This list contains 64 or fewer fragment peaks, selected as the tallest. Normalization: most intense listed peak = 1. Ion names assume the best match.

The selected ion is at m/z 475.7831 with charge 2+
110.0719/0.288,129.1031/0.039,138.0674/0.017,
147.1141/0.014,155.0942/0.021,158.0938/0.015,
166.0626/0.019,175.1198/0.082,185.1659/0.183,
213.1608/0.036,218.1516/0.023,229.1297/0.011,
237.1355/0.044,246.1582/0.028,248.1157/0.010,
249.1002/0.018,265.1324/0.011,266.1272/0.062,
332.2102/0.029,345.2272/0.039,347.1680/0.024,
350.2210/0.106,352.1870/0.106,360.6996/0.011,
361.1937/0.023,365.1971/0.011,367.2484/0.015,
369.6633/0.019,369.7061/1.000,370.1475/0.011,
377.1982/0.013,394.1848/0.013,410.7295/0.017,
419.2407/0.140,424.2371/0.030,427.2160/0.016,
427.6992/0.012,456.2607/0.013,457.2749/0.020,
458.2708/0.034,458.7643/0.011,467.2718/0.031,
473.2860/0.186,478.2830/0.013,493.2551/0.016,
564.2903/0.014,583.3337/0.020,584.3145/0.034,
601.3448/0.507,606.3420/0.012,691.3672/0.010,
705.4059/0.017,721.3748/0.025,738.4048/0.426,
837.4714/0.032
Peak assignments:
- 175.12: y1 +R
- 246.16: y2 +A
- 345.23: y3 +V
- 473.29: y4 +Q
- 601.34: y5 +Q
- 738.40: y6 +H
- 369.71: y6++
- 837.47: y7 +V
- 419.24: y7++
- 213.16: b2 +LV
- 350.22: b3 +H
- 478.28: b4 +Q
- 606.34: b5 +Q
- 705.41: b6 +V
- 158.09: y1-NH3
- 229.13: y2-NH3
- 456.26: y4-NH3
- 584.31: y5-NH3
- 721.37: y6-NH3
- 361.19: y6-NH3++
- 410.73: y7-NH3++
- 332.21: b3-H2O
- 185.17: a2
- 467.27: precursor-NH3++
- 237.14: internal-VH
- 266.13: internal-HQ
- 365.20: internal-VHQ
- 394.18: internal-HQQ
- 493.26: internal-VHQQ
- 110.07: imm. H
Proposed sequence: LVHQQVAR (99%)
Mods: none | Monoisotopic mass: 949.5457 Da | Intensity explained: 86% | Bond coverage: 7 of 7 | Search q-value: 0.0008 | Precursor neutral mass: 949.552 Da | Specificity: one end was not made by the enzyme | Order taken from the database: none

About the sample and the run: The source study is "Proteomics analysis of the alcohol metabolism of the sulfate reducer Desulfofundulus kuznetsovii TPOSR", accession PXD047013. Sample origin: Desulfofundulus sp. TPOSR. Experimental condition: strain: TPOSR (DSM 110707); genome: GCF_011393055.1; material: cells; treatment: methanol (20 mM) as electron donor; time: mid-exponential phase. The digesting enzyme was trypsin. The measurements used Orbitrap Exploris 480 as the mass spectrometer and HCD for fragmentation.